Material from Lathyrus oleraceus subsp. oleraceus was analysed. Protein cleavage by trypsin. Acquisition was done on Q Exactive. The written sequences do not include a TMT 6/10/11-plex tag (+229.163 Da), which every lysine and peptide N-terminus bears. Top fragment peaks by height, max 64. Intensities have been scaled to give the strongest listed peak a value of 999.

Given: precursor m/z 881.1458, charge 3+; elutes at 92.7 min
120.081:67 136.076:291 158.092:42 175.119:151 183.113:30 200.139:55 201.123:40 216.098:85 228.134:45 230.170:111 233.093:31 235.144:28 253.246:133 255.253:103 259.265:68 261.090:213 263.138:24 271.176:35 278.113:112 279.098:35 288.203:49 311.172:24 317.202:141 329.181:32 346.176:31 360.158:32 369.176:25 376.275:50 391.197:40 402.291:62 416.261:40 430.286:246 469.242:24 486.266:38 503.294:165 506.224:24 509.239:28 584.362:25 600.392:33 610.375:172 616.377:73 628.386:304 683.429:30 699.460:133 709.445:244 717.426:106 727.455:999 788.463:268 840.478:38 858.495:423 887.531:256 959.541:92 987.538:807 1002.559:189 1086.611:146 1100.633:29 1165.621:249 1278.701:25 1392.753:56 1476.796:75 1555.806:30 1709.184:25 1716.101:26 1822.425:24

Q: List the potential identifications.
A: SLPTVMEVYNLYDVATISQLR (prob. 0.99)

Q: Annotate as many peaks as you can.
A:
175.119 → y1
288.203 → y2
416.261 → y3
503.294 → y4
616.377 → y5
717.426 → y6
788.463 → y7
887.531 → y8
1002.559 → y9
1165.621 → y10
1278.701 → y11
1392.753 → y12
1555.806 → y13
317.202 → b1
430.286 → b2
628.386 → b4
727.455 → b5
858.495 → b6
987.538 → b7
1086.611 → b8
1476.796 → b11
158.092 → y1-NH3
271.176 → y2-NH3
486.266 → y4-NH3
610.375 → b4-H2O
709.445 → b5-H2O
840.478 → b6-H2O
402.291 → a2
600.392 → a4
699.460 → a5
959.541 → a7
183.113 → int. TV-H2O
200.139 → int. NL-CO
201.123 → int. TV
216.098 → int. SQ
228.134 → int. NL
233.093 → int. ME-CO
235.144 → int. VY-CO
261.090 → int. ME
263.138 → int. VY
278.113 → int. YN
279.098 → int. YD
311.172 → int. ISQ-H2O
329.181 → int. ISQ
360.158 → int. VME
391.197 → int. YNL
506.224 → int. EVYN
136.076 → imm(Y)
230.170 → tag ion

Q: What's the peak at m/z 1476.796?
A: Identity of m/z 1476.796: b11 - the first 11 residues (SLPTVMEVYNL), charge 1+.

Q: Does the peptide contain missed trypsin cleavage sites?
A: None were missed.

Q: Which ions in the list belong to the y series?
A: y1, y2, y3, y4, y5, y6, y7, y8, y9, y10, y11, y12 and y13.

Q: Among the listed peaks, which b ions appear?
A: b1, b2, b4, b5, b6, b7, b8 and b11.